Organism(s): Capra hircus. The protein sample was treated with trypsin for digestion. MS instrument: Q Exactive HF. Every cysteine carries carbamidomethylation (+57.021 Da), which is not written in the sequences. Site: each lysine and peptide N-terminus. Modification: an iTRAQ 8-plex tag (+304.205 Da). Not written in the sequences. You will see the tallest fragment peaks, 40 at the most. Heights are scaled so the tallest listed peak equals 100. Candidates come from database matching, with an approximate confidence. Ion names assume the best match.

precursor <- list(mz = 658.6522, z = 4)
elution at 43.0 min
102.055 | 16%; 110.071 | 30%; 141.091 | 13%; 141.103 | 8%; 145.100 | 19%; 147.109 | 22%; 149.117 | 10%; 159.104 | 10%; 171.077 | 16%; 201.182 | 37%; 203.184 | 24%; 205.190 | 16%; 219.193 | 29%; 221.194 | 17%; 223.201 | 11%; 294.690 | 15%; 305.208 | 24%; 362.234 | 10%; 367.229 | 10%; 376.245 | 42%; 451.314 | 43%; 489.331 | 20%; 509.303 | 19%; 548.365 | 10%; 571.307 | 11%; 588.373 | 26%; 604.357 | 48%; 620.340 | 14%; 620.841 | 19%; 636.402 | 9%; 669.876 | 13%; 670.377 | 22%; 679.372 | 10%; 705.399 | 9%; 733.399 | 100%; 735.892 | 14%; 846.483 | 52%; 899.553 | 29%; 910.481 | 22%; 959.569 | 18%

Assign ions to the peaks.
451.314 = y1 | 588.373 = y2 | 294.690 = y2²⁺ | 899.553 = y5 | 376.245 = b1 | 489.331 = b2 | 604.357 = b3 | 733.399 = b4 | 846.483 = b5 | 959.569 = b6 | 705.399 = a4 | 102.055 = imm. E | 110.071 = imm. H | 305.208 = intact tag

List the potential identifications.
ALDEILVNQKPTLHK, 99%

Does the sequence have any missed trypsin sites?
None present.

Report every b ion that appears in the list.
b1, b2, b3, b4, b5 and b6.